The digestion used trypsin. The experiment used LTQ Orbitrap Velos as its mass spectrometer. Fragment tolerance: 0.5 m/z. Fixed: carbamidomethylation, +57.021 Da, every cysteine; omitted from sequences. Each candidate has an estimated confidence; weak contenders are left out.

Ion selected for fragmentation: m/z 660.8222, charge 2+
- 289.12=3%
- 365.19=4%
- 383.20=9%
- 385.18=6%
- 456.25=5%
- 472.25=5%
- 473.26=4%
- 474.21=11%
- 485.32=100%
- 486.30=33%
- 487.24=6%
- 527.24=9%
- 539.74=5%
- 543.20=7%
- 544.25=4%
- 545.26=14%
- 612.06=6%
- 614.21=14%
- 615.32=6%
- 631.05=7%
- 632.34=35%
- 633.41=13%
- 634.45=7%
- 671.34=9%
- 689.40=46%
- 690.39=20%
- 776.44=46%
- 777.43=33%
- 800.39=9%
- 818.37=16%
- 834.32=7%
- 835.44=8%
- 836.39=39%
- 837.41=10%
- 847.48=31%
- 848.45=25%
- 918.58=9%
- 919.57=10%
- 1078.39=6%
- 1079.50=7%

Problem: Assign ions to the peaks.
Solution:
mz,ion
545.26,b(4)-NH3
919.57,y(8)
671.34,y(6)-NH3
834.32,b(8)
385.18,b(3)-NH3
289.12,b(2)

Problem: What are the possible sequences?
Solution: CQLCAGSGRRR, probability 0.99

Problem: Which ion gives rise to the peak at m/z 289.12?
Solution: The peak at m/z 289.12 is assigned to b(2), which represents the first 2 residues (CQ), charge 1+.